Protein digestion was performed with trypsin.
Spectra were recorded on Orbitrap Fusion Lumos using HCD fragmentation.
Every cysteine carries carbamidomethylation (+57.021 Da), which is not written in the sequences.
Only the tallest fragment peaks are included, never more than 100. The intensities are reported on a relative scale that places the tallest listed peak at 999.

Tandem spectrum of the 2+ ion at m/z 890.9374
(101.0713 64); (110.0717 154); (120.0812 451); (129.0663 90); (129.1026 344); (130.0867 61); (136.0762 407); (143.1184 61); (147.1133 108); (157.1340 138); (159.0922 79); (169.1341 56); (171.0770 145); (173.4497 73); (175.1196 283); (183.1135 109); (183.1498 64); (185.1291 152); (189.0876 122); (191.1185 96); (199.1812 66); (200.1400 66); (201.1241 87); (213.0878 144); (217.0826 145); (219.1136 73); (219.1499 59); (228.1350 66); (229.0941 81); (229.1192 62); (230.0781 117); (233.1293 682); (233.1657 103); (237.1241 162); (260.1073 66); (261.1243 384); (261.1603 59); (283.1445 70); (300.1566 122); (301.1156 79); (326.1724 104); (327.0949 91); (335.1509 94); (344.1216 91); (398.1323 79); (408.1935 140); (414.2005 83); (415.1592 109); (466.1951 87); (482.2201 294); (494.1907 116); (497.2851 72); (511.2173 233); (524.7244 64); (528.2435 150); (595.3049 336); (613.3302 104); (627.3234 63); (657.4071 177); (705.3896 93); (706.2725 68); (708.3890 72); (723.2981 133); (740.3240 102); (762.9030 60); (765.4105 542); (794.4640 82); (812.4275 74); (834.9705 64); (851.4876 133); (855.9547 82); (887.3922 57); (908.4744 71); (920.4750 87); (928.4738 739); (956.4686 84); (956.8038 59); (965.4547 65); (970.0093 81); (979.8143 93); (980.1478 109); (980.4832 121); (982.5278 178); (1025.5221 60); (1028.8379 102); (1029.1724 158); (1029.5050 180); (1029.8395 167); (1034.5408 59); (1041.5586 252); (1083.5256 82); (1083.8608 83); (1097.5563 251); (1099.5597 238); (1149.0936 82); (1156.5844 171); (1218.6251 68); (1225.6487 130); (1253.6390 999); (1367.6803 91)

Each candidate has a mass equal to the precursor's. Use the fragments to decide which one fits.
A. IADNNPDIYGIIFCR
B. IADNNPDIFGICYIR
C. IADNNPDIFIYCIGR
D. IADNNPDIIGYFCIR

Option A: IADNNPDIYGIIFCR. How many b and y ions match? 17 for A, 12 for B, 12 for C and 13 for D.

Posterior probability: 99%
Fragment ions: 120.0812 immonium F | 136.0762 immonium Y | 157.1340 a2 | 175.1196 y1 | 185.1291 b2 | 201.1241 internal-DI-CO | 213.0878 internal-PD | 229.0941 internal-NN | 229.1192 internal-DI | 230.0781 internal-DN | 233.1657 internal-IF-CO | 261.1603 internal-IF | 300.1566 b3 | 301.1156 internal-ADN | 326.1724 internal-PDI | 335.1509 y2 | 344.1216 internal-DNN | 414.2005 b4 | 415.1592 internal-ADNN | 482.2201 y3 | 511.2173 b5-NH3 | 528.2435 b5 | 595.3049 y4 | 627.3234 y10++ | 708.3890 y5 | 723.2981 b7-NH3 | 740.3240 b7 | 765.4105 y6 | 928.4738 y7 | 1041.5586 y8 | 1156.5844 y9 | 1253.6390 y10 | 1367.6803 y11
Apparently also in the isolation window: TDPYFASDETHVMQVESVDALKDMGHGVNLVR (4+, m/z 890.92): 217.0826 b2 | 657.4071 y6 | 794.4640 y7 | 851.4876 y8 | 982.5278 y9 | 1097.5563 y10 | 1225.6487 y11